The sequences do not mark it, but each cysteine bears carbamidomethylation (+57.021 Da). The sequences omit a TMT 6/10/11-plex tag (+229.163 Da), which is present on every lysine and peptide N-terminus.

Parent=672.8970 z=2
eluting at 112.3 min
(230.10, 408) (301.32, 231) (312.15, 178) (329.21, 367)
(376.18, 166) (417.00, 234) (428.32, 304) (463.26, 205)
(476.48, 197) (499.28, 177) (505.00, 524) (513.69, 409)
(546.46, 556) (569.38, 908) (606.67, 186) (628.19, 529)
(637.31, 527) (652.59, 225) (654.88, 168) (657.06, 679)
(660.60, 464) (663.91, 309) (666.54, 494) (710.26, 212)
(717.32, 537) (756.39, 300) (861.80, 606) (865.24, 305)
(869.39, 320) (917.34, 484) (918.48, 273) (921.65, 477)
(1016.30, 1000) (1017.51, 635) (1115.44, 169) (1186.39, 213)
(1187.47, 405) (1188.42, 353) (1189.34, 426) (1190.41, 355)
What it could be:
1. VVAEQLFGPR (confident)
Modifications: only the fixed ones
Elemental formula: C59[13C]4H102N15[15N]O16
Mass error: +2.2 ppm
Share of listed intensity explained: 32%
Source protein: Retinaldehyde-binding protein 1 (Rlbp1, Q9Z275)
Residues: 300-309
Species: Mus musculus
Observed mass: 1343.779 Da
Explained peaks: 717.32 -> y6 | 917.34 -> y8 | 1016.30 -> y9 | 428.32 -> b2 | 499.28 -> b3 | 628.19 -> b4 | 756.39 -> b5 | 869.39 -> b6 | 312.15 -> y3-NH3 | 301.32 -> a1 | 329.21 -> y3 or b1 | 663.91 -> p-H2O²⁺ | 918.48 -> y8 iso1

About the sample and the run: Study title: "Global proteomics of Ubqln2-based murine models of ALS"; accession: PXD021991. Species listed for the study: Homo sapiens and Mus musculus. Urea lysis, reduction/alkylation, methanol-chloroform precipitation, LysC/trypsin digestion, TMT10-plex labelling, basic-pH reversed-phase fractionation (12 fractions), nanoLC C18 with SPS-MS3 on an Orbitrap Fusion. The sample: material: hippocampus; tmt channels: Ubqln2 knockout and wild type littermates mixed; method: TMT10-plex SPS-MS3, Orbitrap Fusion; fraction: 5. The peptides come from proteins digested with trypsin. Precursor fragmentation: CID. The fragment scans are low resolution (about ±0.5 m/z).